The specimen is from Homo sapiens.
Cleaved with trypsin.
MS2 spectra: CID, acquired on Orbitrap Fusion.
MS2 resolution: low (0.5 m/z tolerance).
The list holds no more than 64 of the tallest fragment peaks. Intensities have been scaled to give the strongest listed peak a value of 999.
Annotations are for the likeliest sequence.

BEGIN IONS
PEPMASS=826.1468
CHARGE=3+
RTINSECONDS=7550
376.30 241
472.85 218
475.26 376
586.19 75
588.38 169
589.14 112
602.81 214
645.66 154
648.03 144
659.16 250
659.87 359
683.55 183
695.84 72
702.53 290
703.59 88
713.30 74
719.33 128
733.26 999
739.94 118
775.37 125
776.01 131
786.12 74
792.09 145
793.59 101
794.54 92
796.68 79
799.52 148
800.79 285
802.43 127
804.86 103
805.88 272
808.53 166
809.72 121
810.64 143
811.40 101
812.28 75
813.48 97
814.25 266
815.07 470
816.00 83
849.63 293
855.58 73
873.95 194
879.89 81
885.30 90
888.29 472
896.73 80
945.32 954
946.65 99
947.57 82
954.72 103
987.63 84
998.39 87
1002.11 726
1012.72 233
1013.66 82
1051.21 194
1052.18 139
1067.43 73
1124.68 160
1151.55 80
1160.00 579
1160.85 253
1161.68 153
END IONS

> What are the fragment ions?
{"y(1)": 376.30, "y(2)": 475.26, "y(3)": 588.38, "y(4)": 702.53, "y(5)": 849.63, "y(6)": 1012.72, "y(7)": 1160.00, "y(13)++": 1067.43, "b(4)++": 472.85, "b(7)++": 659.87, "b(8)++": 733.26, "b(10)++": 888.29, "b(11)++": 945.32, "b(13)++": 1051.21, "y(4) isotope": 703.59, "y(6) isotope": 1013.66, "y(7) isotope": 1160.85}

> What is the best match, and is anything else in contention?
1) [TMT6plex]-NENK[TMT6plex]PYLFYFNIVK[TMT6plex]: 0.98

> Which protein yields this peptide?
Choline transporter-like protein 2 (SLC44A2, Q8IWA5), residues 81 to 94.

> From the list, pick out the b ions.
b4, b7, b8, b10, b11 and b13.

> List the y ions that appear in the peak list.
y1, y2, y3, y4, y5, y6, y7 and y13.